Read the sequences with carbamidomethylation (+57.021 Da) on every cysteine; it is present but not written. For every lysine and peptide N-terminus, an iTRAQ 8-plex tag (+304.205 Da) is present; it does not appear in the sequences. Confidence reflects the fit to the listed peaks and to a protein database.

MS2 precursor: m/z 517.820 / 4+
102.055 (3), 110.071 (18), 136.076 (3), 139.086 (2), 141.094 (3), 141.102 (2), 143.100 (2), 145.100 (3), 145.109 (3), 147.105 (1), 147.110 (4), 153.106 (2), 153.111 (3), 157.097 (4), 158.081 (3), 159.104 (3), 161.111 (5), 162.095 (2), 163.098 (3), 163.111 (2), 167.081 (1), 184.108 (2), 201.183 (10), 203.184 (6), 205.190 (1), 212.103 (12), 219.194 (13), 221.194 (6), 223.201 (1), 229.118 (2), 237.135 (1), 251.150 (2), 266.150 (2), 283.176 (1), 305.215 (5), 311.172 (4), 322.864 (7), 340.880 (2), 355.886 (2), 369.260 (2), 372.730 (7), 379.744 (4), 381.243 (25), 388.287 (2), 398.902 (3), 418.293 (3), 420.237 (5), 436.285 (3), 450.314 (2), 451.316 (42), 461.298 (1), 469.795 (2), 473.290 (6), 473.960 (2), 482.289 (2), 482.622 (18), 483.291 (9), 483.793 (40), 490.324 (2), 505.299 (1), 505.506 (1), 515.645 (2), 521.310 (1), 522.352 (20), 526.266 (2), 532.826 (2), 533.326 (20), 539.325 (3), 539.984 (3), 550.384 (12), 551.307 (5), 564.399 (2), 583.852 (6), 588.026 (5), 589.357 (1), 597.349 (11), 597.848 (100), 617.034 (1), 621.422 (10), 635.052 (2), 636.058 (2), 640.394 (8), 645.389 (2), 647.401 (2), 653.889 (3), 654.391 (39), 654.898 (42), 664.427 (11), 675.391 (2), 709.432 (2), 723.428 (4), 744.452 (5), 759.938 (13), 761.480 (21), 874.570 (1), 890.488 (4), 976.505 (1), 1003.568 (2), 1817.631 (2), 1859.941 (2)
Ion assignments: 451.316 [y1]; 550.384 [y2]; 664.427 [y3]; 761.480 [y4]; 381.243 [y4(2+)]; 874.570 [y5]; 420.237 [b1]; 483.793 [b3(2+)]; 533.326 [b4(2+)]; 597.848 [b5(2+)]; 654.391 [b6(2+)]; 759.938 [b8(2+)]; 647.401 [y3-NH3]; 744.452 [y4-NH3]; 372.730 [y4-NH3(2+)]; 645.389 [b6-H2O(2+)]; 184.108 [int PN-CO]; 212.103 [int PN]; 229.118 [int VE]; 311.172 [int PNV]; 102.055 [Imm-E]; 305.215 [cleaved tag]; 654.898 [b6(2+) isotope]
Potential peptides:
1. DNKVEIPNVK: 99%
Formula: C71[13C]21H158N23[15N]3O26
Intensity explained: 59%
Bonds covered: 8 of 9
Observed mass: 2067.251 Da

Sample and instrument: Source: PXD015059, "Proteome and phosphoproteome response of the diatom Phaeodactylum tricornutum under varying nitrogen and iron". Sample: Phaeodactylum tricornutum. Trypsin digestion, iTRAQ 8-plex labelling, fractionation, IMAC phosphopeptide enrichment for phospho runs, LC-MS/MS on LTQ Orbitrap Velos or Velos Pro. Sample conditions: material: cells; fraction: fraction 3. Acquired on LTQ Orbitrap Velos.